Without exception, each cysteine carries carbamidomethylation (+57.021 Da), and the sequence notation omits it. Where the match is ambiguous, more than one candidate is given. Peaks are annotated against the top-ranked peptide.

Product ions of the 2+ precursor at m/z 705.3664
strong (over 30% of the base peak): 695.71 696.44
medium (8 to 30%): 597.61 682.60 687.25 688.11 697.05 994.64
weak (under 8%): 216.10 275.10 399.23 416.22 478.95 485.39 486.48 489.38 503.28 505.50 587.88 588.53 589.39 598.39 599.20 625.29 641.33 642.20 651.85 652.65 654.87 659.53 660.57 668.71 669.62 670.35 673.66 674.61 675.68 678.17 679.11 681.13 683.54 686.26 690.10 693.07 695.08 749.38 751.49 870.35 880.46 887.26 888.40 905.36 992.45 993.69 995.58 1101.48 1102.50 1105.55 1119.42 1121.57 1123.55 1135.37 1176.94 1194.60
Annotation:
| m/z | ion |
|---|---|
| 505.50 | y4+ |
| 751.49 | y6+ |
| 880.46 | y7+ |
| 994.64 | y8+ |
| 1123.55 | y9+ |
| 1194.60 | y10+ |
| 597.61 | y10++ |
| 654.87 | y11++ |
| 216.10 | b2+ |
| 416.22 | b4+ |
| 905.36 | b8+ |
| 1119.42 | b10+ |
| 399.23 | b4-NH3+ |
| 642.20 | b6-NH3+ |
| 887.26 | b8-H2O+ |
| 888.40 | b8-NH3+ |
| 1101.48 | b10-H2O+ |
| 696.44 | parent-H2O++ |
| 995.58 | y8+ isotope |
Assignment: TNAENEFVTIK[Oxidation]K [near certain]
Modifications: oxidation on K11
Formula: C61H100N16O22
Precursor mass error: -1.1 ppm
Protein: Keratin, type II cytoskeletal 1 (KRT1, P04264)
Protein positions: 278-289
Protein's organism: Homo sapiens
Observed mass: 1408.718 Da
Order taken from the database: F7-V8, T9-I10, K11-K12

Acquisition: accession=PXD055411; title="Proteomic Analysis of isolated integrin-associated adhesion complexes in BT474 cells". Organism of origin: Homo sapiens. Experimental condition: strain: BT474; material: isolated integrin-associated adhesion complexes. Acquisition instrument: LTQ FT. Fragment masses are of low resolution, good to about 0.5 m/z.